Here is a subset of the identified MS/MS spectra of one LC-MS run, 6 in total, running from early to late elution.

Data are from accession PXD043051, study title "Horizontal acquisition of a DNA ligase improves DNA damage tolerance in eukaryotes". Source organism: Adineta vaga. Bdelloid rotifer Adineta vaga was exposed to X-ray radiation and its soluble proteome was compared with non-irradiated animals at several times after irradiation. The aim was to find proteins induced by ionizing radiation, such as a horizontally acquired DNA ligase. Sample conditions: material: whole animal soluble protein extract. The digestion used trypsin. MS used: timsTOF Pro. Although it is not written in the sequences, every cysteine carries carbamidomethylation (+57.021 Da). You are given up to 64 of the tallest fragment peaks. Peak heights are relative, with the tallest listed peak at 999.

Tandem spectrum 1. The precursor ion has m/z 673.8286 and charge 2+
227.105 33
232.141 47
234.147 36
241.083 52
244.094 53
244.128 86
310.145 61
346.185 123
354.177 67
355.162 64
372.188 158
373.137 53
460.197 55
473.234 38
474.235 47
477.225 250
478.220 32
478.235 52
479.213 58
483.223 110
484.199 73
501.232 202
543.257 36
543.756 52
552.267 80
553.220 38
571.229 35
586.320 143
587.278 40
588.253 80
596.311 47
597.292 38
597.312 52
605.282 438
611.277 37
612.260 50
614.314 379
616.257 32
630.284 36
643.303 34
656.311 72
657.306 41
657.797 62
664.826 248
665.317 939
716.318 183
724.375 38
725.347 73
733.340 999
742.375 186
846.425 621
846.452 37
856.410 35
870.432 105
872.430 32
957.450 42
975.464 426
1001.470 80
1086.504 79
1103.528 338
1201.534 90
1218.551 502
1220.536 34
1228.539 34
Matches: {"KDQEIQQMNGR": 0.99}
Molecular formula: C53H91N19O20S
Neutral mass: 1345.643 Da
Residues whose order the peaks leave open: G10-R11
Peak assignments:
227.105 33 b2-NH3
232.141 47 y2
234.147 36 ?
241.083 52 ?
244.094 53 internal DQ
244.128 86 b2
310.145 61 ?
346.185 123 y3
354.177 67 b3-H2O
355.162 64 b3-NH3
372.188 158 b3
373.137 53 internal DQE
460.197 55 y4-NH3
473.234 38 a4
474.235 47 ?
477.225 250 y4
478.220 32 ?
478.235 52 ?
479.213 58 ?
483.223 110 b4-H2O
484.199 73 b4-NH3
501.232 202 b4
543.257 36 y9-H2O++
543.756 52 y9-NH3++
552.267 80 y9++
553.220 38 ?
571.229 35 ?
586.320 143 a5
587.278 40 ?
588.253 80 y5-NH3
596.311 47 ?
597.292 38 b5-NH3
597.312 52 ?
605.282 438 y5
611.277 37 ?
612.260 50 ?
614.314 379 b5
616.257 32 ?
630.284 36 ?
643.303 34 ?
656.311 72 ?
657.306 41 ?
657.797 62 ?
664.826 248 precursor-H2O++
665.317 939 precursor-NH3++
716.318 183 y6-NH3
724.375 38 ?
725.347 73 b6-NH3
733.340 999 y6
742.375 186 b6
846.425 621 y7
846.452 37 ?
856.410 35 ?
870.432 105 b7
872.430 32 ?
957.450 42 y8-H2O
975.464 426 y8
1001.470 80 b8
1086.504 79 y9-NH3
1103.528 338 y9
1201.534 90 y10-NH3
1218.551 502 y10
1220.536 34 ?
1228.539 34 ?

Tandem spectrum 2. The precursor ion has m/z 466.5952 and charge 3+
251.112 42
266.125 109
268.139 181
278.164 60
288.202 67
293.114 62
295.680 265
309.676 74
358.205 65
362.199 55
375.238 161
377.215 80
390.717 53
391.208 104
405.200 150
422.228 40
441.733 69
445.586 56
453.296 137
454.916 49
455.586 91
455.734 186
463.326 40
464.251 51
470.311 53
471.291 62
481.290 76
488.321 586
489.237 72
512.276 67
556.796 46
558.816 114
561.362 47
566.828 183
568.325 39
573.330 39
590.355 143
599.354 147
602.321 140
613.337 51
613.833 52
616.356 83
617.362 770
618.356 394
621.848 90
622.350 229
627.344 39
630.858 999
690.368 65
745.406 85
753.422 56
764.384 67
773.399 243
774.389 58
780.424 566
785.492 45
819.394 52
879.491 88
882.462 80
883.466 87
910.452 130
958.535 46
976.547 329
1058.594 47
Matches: {"HQRPVYELSLR": 0.99}
Molecular formula: C62H100N20O17
Neutral mass: 1396.764 Da
Residues whose order the peaks leave open: L10-R11
Peak assignments:
251.112 42 ?
266.125 109 b2
268.139 181 ?
278.164 60 ?
288.202 67 y2
293.114 62 internal YE
295.680 265 ?
309.676 74 b5++
358.205 65 y3-NH3
362.199 55 ?
375.238 161 y3
377.215 80 ?
390.717 53 y6++
391.208 104 b6++
405.200 150 b3-NH3
422.228 40 b3
441.733 69 ?
445.586 56 ?
453.296 137 ?
454.916 49 ?
455.586 91 ?
455.734 186 b7++
463.326 40 ?
464.251 51 ?
470.311 53 y4-H2O
471.291 62 y4-NH3
481.290 76 internal QRPV
488.321 586 y4
489.237 72 internal PVYE
512.276 67 b8++
556.796 46 ?
558.816 114 ?
561.362 47 ?
566.828 183 y9++
568.325 39 ?
573.330 39 ?
590.355 143 a5
599.354 147 y5-H2O
602.321 140 internal PVYEL
613.337 51 ?
613.833 52 ?
616.356 83 ?
617.362 770 y5
618.356 394 b5
621.848 90 y10-H2O++
622.350 229 y10-NH3++
627.344 39 ?
630.858 999 y10++
690.368 65 ?
745.406 85 ?
753.422 56 ?
764.384 67 b6-NH3
773.399 243 ?
774.389 58 ?
780.424 566 y6
785.492 45 ?
819.394 52 ?
879.491 88 y7
882.462 80 a7
883.466 87 a7 isotope
910.452 130 b7
958.535 46 y8-H2O
976.547 329 y8
1058.594 47 ?

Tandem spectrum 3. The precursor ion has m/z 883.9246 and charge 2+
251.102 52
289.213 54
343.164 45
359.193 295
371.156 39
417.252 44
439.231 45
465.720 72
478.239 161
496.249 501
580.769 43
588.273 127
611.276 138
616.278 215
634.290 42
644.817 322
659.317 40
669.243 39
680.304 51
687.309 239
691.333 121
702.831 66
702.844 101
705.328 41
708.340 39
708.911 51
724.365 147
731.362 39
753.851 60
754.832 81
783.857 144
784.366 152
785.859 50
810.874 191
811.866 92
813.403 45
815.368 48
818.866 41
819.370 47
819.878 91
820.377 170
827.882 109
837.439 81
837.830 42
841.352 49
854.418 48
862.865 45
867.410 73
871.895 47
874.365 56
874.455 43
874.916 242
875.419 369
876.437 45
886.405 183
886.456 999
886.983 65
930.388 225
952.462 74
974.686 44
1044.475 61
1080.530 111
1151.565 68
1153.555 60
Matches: {"LSYDHAQDIIDHPDK": 0.99}
Molecular formula: C77H115N21O27
Neutral mass: 1765.835 Da
Residues whose order the peaks leave open: L1-S2, Y3-D4, P13-D14
Peak assignments:
251.102 52 internal SY
289.213 54 ?
343.164 45 ?
359.193 295 y3
371.156 39 ?
417.252 44 ?
439.231 45 ?
465.720 72 ?
478.239 161 y4-H2O
496.249 501 y4
580.769 43 ?
588.273 127 a5
611.276 138 y5
616.278 215 b5
634.290 42 ?
644.817 322 y11++
659.317 40 a6
669.243 39 ?
680.304 51 ?
687.309 239 b6
691.333 121 ?
702.831 66 ?
702.844 101 ?
705.328 41 ?
708.340 39 ?
708.911 51 ?
724.365 147 y6
731.362 39 ?
753.851 60 ?
754.832 81 ?
783.857 144 y13++
784.366 152 y13++ isotope
785.859 50 ?
810.874 191 b14++
811.866 92 ?
813.403 45 ?
815.368 48 b7
818.866 41 y14-NH3++
819.370 47 y14-NH3++ isotope
819.878 91 y14-NH3++ 2nd isotope
820.377 170 y14-NH3++ 3rd isotope
827.882 109 ?
837.439 81 y7
837.830 42 ?
841.352 49 ?
854.418 48 ?
862.865 45 ?
867.410 73 ?
871.895 47 ?
874.365 56 ?
874.455 43 ?
874.916 242 precursor-H2O++
875.419 369 precursor-NH3++
876.437 45 ?
886.405 183 ?
886.456 999 ?
886.983 65 ?
930.388 225 b8
952.462 74 y8
974.686 44 ?
1044.475 61 ?
1080.530 111 y9
1151.565 68 y10
1153.555 60 ?

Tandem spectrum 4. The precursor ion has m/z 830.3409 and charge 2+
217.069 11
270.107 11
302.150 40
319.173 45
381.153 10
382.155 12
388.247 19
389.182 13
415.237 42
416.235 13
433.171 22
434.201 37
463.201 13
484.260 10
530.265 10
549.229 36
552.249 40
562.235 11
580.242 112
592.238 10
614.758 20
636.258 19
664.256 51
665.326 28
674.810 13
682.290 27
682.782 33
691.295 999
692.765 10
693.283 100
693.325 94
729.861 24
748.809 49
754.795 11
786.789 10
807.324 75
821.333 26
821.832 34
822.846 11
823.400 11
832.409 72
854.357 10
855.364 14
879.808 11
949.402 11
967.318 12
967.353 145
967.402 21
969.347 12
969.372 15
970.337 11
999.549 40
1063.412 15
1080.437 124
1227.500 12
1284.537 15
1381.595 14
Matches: {"YDPGFICNGSDDSGR": 0.99}
Molecular formula: C68H98N20O27S
Neutral mass: 1658.667 Da
Residues whose order the peaks leave open: S13-R15
Peak assignments:
217.069 11 ?
270.107 11 internal DPG
302.150 40 y3-NH3
319.173 45 y3
381.153 10 ?
382.155 12 ?
388.247 19 ?
389.182 13 ?
415.237 42 internal PGFI
416.235 13 ?
433.171 22 b4
434.201 37 y4
463.201 13 ?
484.260 10 ?
530.265 10 ?
549.229 36 y5
552.249 40 a5
562.235 11 b5-H2O
580.242 112 b5
592.238 10 ?
614.758 20 ?
636.258 19 y6
664.256 51 ?
665.326 28 a6
674.810 13 ?
682.290 27 y13-H2O++
682.782 33 y13-NH3++
691.295 999 y13++
692.765 10 ?
693.283 100 y7
693.325 94 b6
729.861 24 ?
748.809 49 y14++
754.795 11 ?
786.789 10 ?
807.324 75 y8
821.333 26 precursor-H2O++
821.832 34 precursor-NH3++
822.846 11 ?
823.400 11 ?
832.409 72 ?
854.357 10 ?
855.364 14 ?
879.808 11 ?
949.402 11 b8-H2O
967.318 12 ?
967.353 145 y9
967.402 21 b8
969.347 12 ?
969.372 15 ?
970.337 11 ?
999.549 40 ?
1063.412 15 y10-NH3
1080.437 124 y10
1227.500 12 y11
1284.537 15 y12
1381.595 14 y13

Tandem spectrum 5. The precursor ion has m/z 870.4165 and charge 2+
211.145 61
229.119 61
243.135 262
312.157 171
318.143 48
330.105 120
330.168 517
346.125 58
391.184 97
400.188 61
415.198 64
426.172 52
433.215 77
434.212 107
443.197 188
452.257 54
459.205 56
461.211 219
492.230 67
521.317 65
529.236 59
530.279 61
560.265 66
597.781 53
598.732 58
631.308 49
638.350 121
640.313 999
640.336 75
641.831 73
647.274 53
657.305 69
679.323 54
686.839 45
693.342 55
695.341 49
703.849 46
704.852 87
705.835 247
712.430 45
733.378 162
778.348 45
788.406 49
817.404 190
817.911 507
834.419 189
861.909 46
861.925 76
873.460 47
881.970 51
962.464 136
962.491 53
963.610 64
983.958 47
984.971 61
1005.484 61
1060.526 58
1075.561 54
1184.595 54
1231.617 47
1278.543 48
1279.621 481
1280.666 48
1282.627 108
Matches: {"LESMPGYQTQLTDEK": 0.99}
Molecular formula: C74H118N18O28S
Neutral mass: 1738.818 Da
Residues whose order the peaks leave open: L1-E2, P5-Y7, Q10-L11, D13-K15
Peak assignments:
211.145 61 ?
229.119 61 ?
243.135 262 b2
312.157 171 b3-H2O
318.143 48 internal PGY
330.105 120 ?
330.168 517 b3
346.125 58 internal TDE
391.184 97 y3
400.188 61 ?
415.198 64 ?
426.172 52 ?
433.215 77 a4
434.212 107 ?
443.197 188 b4-H2O
452.257 54 ?
459.205 56 ?
461.211 219 b4
492.230 67 y4
521.317 65 ?
529.236 59 ?
530.279 61 ?
560.265 66 ?
597.781 53 ?
598.732 58 ?
631.308 49 y11-H2O++
638.350 121 ?
640.313 999 y11++
640.336 75 ?
641.831 73 ?
647.274 53 ?
657.305 69 ?
679.323 54 ?
686.839 45 ?
693.342 55 ?
695.341 49 ?
703.849 46 ?
704.852 87 ?
705.835 247 y12++
712.430 45 ?
733.378 162 y6
778.348 45 b7
788.406 49 ?
817.404 190 y7-NH3
817.911 507 ?
834.419 189 y7
861.909 46 precursor-NH3++
861.925 76 ?
873.460 47 ?
881.970 51 ?
962.464 136 ?
962.491 53 y8
963.610 64 ?
983.958 47 ?
984.971 61 ?
1005.484 61 ?
1060.526 58 ?
1075.561 54 ?
1184.595 54 ?
1231.617 47 ?
1278.543 48 ?
1279.621 481 y11
1280.666 48 ?
1282.627 108 ?

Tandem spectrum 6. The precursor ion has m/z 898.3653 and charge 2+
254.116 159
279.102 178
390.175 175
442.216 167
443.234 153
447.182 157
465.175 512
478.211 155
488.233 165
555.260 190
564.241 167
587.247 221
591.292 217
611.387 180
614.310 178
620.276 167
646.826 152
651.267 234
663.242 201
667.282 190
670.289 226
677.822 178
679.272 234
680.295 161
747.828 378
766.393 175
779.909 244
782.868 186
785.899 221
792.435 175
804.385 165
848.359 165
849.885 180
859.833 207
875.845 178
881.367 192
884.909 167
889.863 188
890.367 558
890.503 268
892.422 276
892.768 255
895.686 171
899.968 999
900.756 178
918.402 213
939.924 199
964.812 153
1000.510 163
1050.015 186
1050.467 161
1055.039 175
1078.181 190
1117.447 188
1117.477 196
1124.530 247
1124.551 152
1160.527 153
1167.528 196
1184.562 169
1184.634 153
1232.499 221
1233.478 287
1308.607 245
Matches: {"WDYVDGENFDNYMK": 0.90}
Molecular formula: C81H106N18O27S
Neutral mass: 1794.716 Da
Residues whose order the peaks leave open: W1-D2, G6-F9, N11-K14
Peak assignments:
254.116 159 ?
279.102 178 ?
390.175 175 ?
442.216 167 ?
443.234 153 ?
447.182 157 ?
465.175 512 b3
478.211 155 ?
488.233 165 ?
555.260 190 y4
564.241 167 b4
587.247 221 ?
591.292 217 ?
611.387 180 ?
614.310 178 ?
620.276 167 ?
646.826 152 ?
651.267 234 ?
663.242 201 ?
667.282 190 ?
670.289 226 y5
677.822 178 ?
679.272 234 b5
680.295 161 ?
747.828 378 y12++
766.393 175 ?
779.909 244 ?
782.868 186 ?
785.899 221 ?
792.435 175 ?
804.385 165 ?
848.359 165 ?
849.885 180 ?
859.833 207 ?
875.845 178 ?
881.367 192 ?
884.909 167 ?
889.863 188 precursor-NH3++
890.367 558 ?
890.503 268 ?
892.422 276 ?
892.768 255 ?
895.686 171 ?
899.968 999 ?
900.756 178 ?
918.402 213 ?
939.924 199 ?
964.812 153 ?
1000.510 163 ?
1050.015 186 ?
1050.467 161 ?
1055.039 175 ?
1078.181 190 ?
1117.447 188 ?
1117.477 196 y9
1124.530 247 ?
1124.551 152 ?
1160.527 153 ?
1167.528 196 ?
1184.562 169 ?
1184.634 153 ?
1232.499 221 y10
1233.478 287 ?
1308.607 245 ?